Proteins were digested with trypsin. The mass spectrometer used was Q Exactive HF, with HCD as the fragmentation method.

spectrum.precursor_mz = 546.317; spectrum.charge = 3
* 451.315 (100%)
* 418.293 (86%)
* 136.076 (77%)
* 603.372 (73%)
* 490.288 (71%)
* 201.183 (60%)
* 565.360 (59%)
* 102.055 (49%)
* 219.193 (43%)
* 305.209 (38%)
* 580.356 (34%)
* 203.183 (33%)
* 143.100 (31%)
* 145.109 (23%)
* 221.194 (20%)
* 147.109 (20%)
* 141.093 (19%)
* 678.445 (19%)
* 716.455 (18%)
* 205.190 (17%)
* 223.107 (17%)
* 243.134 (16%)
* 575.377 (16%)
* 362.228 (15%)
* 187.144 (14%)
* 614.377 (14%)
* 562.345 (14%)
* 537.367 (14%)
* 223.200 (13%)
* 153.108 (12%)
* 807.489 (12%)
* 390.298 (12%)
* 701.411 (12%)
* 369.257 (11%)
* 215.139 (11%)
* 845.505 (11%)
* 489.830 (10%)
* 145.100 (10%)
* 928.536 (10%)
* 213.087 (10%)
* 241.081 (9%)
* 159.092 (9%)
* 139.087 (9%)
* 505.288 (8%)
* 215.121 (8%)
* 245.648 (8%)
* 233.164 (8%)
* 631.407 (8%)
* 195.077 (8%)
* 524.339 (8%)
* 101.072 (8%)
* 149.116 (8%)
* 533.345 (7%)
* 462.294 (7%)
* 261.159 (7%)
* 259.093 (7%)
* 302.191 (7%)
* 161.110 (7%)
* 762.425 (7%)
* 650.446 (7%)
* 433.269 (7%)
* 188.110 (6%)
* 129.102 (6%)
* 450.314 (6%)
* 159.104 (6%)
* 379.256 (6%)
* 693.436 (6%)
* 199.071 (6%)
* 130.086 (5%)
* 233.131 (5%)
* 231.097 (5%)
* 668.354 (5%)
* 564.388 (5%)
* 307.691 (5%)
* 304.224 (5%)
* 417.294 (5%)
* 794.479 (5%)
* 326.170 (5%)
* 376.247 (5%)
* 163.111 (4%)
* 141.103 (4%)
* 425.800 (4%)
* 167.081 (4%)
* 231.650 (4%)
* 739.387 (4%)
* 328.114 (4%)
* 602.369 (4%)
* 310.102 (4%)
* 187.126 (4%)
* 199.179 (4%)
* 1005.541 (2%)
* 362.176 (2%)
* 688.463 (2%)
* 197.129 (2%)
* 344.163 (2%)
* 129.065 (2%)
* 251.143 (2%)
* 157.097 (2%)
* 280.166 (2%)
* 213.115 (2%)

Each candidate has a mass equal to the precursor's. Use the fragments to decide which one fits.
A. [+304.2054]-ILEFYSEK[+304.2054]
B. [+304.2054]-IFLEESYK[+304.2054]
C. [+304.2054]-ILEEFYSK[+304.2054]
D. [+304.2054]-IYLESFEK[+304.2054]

B fits best. b and y ions that find a matching peak: 4 for A, 8 for B, 3 for C and 3 for D.

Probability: 0.99
Interpreted peaks: 102.055 (immonium E), 136.076 (immonium Y), 305.209 (tag ion), 307.691 (y2 2+), 390.298 (a1), 418.293 (b1), 451.315 (y1), 537.367 (a2), 565.360 (b2), 614.377 (y2), 650.446 (a3), 678.445 (b3), 701.411 (y3), 807.489 (b4), 1005.541 (b6-H2O)